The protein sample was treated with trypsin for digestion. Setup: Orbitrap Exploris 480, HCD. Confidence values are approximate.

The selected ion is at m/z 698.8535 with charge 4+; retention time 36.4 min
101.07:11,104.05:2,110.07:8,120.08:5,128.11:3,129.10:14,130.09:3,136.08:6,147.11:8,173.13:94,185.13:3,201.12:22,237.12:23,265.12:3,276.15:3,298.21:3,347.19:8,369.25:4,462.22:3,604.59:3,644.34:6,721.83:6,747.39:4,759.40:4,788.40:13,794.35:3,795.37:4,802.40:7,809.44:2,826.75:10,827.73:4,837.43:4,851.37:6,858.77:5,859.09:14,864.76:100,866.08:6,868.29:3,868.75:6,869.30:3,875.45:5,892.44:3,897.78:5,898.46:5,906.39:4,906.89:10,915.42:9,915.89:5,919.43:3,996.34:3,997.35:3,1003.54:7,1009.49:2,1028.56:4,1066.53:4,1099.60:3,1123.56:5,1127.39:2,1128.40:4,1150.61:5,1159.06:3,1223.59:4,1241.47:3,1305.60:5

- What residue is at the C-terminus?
  K, that is, lysine.

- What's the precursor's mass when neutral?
  Subtract 1.00728 from the m/z and multiply the result by 4: 2791.385 Da.

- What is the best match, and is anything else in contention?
  TVNDSLARFDASVEHFKQTALDAEK
Confidence: 0.99

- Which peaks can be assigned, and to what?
  Imm-Q = 101.07, Imm-H = 110.07, Imm-F = 120.08, y1-H2O = 129.10, y1-NH3 = 130.09, y1 = 147.11, a2 = 173.13, internal LA = 185.13, b2 = 201.12, y2 = 276.15, y3 = 347.19, y4 = 462.22, y11++ = 644.34, y7 = 747.39, y20+++ = 759.40, y21+++ = 788.40, y22+++ = 826.75, y15++ = 837.43, y23+++ = 864.76, y8 = 875.45, y24+++ = 897.78, y9 = 1003.54, y10 = 1150.61

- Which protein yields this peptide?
  Alanine--tRNA ligase (alaS, B2UKT4), residues 790 to 814.